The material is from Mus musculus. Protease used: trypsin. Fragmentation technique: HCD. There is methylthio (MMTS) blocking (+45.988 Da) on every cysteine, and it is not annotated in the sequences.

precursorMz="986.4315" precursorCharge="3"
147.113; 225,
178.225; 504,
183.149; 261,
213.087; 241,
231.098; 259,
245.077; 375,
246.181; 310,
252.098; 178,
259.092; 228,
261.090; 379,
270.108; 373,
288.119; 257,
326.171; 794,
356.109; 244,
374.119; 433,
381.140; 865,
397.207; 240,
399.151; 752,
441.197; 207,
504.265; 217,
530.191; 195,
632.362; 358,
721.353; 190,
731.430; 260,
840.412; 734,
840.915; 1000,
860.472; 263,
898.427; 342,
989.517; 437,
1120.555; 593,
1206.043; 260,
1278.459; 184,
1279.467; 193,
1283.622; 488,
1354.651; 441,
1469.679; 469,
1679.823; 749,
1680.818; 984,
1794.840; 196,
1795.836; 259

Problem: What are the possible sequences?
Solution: EGTEMEDEELDPLDAYMEEVKEEVK, 98%

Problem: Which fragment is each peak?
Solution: y1 147.113, y2 246.181, y4 504.265, y5 632.362, y6 731.430, y7 860.472, y8 989.517, y9 1120.555, y10 1283.622, y11 1354.651, y12 1469.679, y14 1679.823, y14²⁺ 840.412, y15 1794.840, b3 288.119, b11 1278.459, b3-H2O 270.108, b4-H2O 399.151, b5-H2O 530.191, internal DP 213.087, internal TE 231.098, internal ED 245.077, internal EE 259.092, internal EM 261.090, internal LDP 326.171, internal EDE-H2O 356.109, internal EDE 374.119, internal PLDA 397.207, internal DPLD 441.197, y14²⁺ M+1 840.915, b11 M+1 1279.467, y14 M+1 1680.818, y15 M+1 1795.836

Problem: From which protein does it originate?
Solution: Probable ATP-dependent RNA helicase DDX46 (Ddx46, Q569Z5), residues 216 to 240.